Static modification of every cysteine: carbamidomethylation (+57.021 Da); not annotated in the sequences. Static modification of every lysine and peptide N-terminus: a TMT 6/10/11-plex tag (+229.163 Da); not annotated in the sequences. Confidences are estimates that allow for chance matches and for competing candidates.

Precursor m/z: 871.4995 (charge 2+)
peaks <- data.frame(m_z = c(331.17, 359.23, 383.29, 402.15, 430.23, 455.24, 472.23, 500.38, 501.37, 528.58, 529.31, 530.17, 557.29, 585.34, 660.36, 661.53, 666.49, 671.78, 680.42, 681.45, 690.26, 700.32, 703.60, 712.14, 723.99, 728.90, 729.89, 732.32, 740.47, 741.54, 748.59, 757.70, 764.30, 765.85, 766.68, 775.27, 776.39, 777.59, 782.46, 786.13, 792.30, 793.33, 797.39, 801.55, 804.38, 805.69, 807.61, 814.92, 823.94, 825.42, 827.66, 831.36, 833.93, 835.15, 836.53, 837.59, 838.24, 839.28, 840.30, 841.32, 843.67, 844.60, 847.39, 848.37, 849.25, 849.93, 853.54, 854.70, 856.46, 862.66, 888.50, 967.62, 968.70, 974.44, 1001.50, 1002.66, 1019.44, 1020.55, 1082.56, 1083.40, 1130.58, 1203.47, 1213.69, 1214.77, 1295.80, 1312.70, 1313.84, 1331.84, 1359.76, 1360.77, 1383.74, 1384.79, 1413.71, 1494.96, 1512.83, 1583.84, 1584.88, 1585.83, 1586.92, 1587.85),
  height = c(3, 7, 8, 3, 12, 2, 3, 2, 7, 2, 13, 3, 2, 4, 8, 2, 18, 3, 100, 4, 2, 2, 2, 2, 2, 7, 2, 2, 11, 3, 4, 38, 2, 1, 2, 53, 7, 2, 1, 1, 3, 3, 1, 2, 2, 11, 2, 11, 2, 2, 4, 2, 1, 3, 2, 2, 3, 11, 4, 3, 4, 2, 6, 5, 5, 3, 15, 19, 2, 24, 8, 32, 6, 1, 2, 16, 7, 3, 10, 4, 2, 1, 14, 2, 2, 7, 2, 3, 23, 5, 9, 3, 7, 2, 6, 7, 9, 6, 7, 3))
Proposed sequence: EAVMDINKPGPL - 99%
Molecular formula: C72[13C]8H134N16[15N]2O22S
Precursor mass error: -0.3 ppm
Bonds covered: 9 of 11
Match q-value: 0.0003
Protein match: Vitamin K-dependent protein S (PROS1, P07225)
Location: 402-413
Organism: Homo sapiens
Neutral mass: 1740.984 Da
Specificity: one end was not made by the enzyme
Residues whose order the peaks leave open: P9-G10, P11-L12
Ion assignments:
| m/z | ion |
|---|---|
| 680.42 | b8++ |
| 775.27 | b5+ |
| 757.70 | b10++ |
| 967.62 | y7+ |
| 862.66 | precursor-H2O++ |
| 1359.76 | b8+ |
| 854.70 | y6+ |
| 1002.66 | b7+ |
| 1213.69 | y9+ |
| 529.31 | b3+ |
| 430.23 | b2+ |
| 740.47 | y5+ |
| 1082.56 | y8+ |
| 1383.74 | y11+ |
| 660.36 | b4+ |
| 383.29 | y4+ |
| 888.50 | b6+ |
| 359.23 | b1+ |
| 1312.70 | y10+ |
| 776.39 | b5+ isotope |
| 501.37 | a3+ |
| 968.70 | y7+ isotope |
| 1360.77 | b8+ isotope |
| 1083.40 | y8+ isotope |
| 741.54 | y5+ isotope |
| 331.17 | a1+ |
| 530.17 | b3+ isotope |
| 1384.79 | y11+ isotope |
| 1214.77 | y9+ isotope |
| 837.59 | y6-NH3+ |
| 661.53 | b4+ isotope |
| 1313.84 | y10+ isotope |

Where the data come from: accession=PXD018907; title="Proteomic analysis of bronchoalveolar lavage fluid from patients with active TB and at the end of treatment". The biological material was derived from Homo sapiens. Sample details: material: bronchoalveolar lavage fluid supernatant; mixed groups: active TB pretreatment and end of treatment in one TMT set; extract: albumin and IgG depleted, C18 StageTip fractionated peptides; fraction: fraction 4. The digesting enzyme was trypsin. Acquired on Orbitrap Fusion Lumos with CID. Fragment masses are of low resolution, good to about 0.5 m/z.